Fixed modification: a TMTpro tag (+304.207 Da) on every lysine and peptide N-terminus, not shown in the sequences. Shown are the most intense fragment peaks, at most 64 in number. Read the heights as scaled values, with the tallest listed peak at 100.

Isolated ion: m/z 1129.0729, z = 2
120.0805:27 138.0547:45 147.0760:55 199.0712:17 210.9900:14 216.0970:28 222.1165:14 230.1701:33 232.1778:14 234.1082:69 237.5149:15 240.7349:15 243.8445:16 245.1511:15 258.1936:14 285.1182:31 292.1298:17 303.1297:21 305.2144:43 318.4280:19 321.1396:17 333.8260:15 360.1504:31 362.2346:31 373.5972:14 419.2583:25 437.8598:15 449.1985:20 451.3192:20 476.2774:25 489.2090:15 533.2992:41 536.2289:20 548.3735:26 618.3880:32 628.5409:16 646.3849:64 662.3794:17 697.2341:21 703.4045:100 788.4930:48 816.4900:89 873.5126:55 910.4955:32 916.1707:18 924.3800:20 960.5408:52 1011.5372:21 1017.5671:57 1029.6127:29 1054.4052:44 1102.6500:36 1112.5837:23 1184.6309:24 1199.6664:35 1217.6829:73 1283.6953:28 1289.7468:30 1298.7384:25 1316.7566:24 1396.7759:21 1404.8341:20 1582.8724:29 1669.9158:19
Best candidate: GGGGLGLGSGLSVGGSGFSAGSSQ - very high, 99%
Monoisotopic mass: 2256.1307 Da
Precursor error: +0.2 ppm
Intensity explained: 58%
Organism: Mus musculus
Peptide ends: one end was not made by the enzyme
Peak labels:
* 120.0805 = imm(F)
* 147.0760 = y1
* 216.0970 = y2-18
* 234.1082 = y2
* 292.1298 = internal SGF
* 303.1297 = y3-18
* 305.2144 = tag ion
* 321.1396 = y3
* 360.1504 = y4-18
* 362.2346 = b1
* 419.2583 = b2
* 449.1985 = y5
* 476.2774 = b3
* 533.2992 = b4
* 536.2289 = y6
* 618.3880 = a5
* 646.3849 = b5
* 703.4045 = b6
* 788.4930 = a7
* 816.4900 = b7
* 873.5126 = b8
* 960.5408 = b9
* 1017.5671 = b10
* 1199.6664 = b12-18
* 1217.6829 = b12
* 1298.7384 = b13-18
* 1316.7566 = b13

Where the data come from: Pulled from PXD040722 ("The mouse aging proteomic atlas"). The sample was sourced from Mus musculus. Conditions of this sample: strain: C57BL/6J; genotype: wild type; mixed in run: ages 6, 15, 24 and 30 months. Protease for the digest: trypsin. These spectra were measured on Orbitrap Fusion Lumos.